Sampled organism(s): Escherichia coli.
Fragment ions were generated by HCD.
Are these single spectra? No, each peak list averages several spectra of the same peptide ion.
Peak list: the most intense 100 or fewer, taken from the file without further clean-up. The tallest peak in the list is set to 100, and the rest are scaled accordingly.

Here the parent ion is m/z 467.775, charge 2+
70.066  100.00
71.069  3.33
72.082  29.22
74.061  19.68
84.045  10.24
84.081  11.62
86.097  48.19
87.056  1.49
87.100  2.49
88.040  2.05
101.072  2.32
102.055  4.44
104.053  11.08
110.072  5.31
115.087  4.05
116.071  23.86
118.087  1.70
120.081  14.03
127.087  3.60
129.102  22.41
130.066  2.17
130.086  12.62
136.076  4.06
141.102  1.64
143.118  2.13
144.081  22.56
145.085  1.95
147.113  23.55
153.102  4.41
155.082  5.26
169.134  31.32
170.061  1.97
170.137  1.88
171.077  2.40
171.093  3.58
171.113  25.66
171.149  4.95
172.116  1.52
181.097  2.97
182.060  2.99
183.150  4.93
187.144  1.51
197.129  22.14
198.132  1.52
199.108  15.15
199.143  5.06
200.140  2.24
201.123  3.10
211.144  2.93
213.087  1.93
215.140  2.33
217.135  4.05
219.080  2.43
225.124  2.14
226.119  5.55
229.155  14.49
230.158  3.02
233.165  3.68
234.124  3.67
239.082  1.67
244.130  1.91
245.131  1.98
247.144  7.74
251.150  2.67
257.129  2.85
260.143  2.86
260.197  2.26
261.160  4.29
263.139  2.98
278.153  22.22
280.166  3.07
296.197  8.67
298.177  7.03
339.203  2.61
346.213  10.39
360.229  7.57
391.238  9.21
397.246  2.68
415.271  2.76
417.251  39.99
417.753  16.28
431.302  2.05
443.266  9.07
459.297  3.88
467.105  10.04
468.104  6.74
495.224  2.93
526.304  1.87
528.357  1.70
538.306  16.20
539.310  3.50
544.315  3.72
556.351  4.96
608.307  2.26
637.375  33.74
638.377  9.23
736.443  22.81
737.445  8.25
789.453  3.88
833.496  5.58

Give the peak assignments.
70.066 = imm P; 71.069 = imm P iso1; 72.082 = imm V; 74.061 = a1; 84.081 = imm K-NH3; 86.097 = imm L/I; 87.100 = imm L/I iso1; 104.053 = imm M; 120.081 = imm F; 129.102 = y1-H2O; 130.086 = y1-NH3; 147.113 = y1; 169.134 = internal-PV-CO; 170.137 = internal-PV-CO iso1; 171.113 = a2; 171.149 = internal-VV-CO; 172.116 = a2 iso1; 181.097 = b2-H2O; 197.129 = internal-PV; 198.132 = internal-PV iso1; 199.108 = b2; 199.143 = internal-VV; 217.135 = internal-IM-CO; 233.165 = internal-FI-CO; 245.131 = internal-IM; 247.144 = internal-VF; 260.143 = y2-H2O; 261.160 = internal-FI; 278.153 = y2; 280.166 = b3-H2O; 296.197 = internal-PVV; 298.177 = b3; 346.213 = internal-VVF; 360.229 = internal-VFI; 391.238 = y3; 397.246 = b4; 417.251 = y7++; 417.753 = y7++ iso1; 443.266 = internal-PVVF; 459.297 = internal-VVFI; 526.304 = b5-H2O; 538.306 = y4; 539.310 = y4 iso1; 544.315 = b5; 556.351 = internal-PVVFI; 637.375 = y5; 638.377 = y5 iso1; 736.443 = y6; 737.445 = y6 iso1; 833.496 = y7

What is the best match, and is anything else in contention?
TPVVFIMK [almost certain]

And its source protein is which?
Dihydrolipoyllysine-residue acetyltransferase component of pyruvate dehydrogenase complex (aceF, P06959), residues 458 to 465.

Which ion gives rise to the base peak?
You are looking at imm P at m/z 70.066, which corresponds to the immonium ion of proline.

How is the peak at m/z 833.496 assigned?
m/z 833.496 corresponds to y7, i.e. the last 7 residues (PVVFIMK), charge 1+.